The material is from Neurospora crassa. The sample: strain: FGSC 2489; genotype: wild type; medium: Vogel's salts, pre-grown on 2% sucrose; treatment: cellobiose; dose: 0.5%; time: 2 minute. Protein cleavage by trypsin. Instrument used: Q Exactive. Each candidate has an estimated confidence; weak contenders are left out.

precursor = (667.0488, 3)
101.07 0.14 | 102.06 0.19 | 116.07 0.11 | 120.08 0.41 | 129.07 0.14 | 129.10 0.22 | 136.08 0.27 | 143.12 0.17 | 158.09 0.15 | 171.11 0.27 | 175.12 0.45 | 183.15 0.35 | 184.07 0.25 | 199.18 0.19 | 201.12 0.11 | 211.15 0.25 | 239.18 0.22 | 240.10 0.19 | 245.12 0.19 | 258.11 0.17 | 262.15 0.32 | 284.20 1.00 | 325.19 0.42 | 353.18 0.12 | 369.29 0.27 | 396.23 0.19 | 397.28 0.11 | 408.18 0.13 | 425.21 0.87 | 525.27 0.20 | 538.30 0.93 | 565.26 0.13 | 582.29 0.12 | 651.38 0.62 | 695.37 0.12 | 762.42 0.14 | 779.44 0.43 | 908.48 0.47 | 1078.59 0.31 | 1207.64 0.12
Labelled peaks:
ion	m/z
y1 +R	175.12
y2 +S	262.15
y3 +Y	425.21
y4 +L	538.30
y5 +L	651.38
y6 +Q	779.44
y7 +E	908.48
y9 +GI	1078.59
y10 +E	1207.64
b2 +LG	171.11
b3 +L	284.20
b4 +I	397.28
y1-NH3	158.09
y2-NH3	245.12
y3-NH3	408.18
y6-NH3	762.42
a2	143.12
a4	369.29
int IP-CO	183.15
int IP	211.15
int EQ-H2O	240.10
int EQ	258.11
int PLN	325.19
int PLNA	396.23
int PLNAE	525.27
int PLNAEG	582.29
imm(Q)	101.07
imm(E)	102.06
imm(Y)	136.08
Rank 1: LGLIPLNAEGIEQLLYSR
Assignment confidence: very strong
Formula: C91H151N23O27 | Precursor mass error: +4.8 ppm | Cleavages seen: 12 of 17 | Source protein: DNA-directed RNA polymerase II subunit RPB3 (NCU01515, Q1K5K1) | Taxon: Neurospora crassa | Neutral mass: 1998.125 Da | Order taken from the database: L1-G2, P5-A8, G10-I11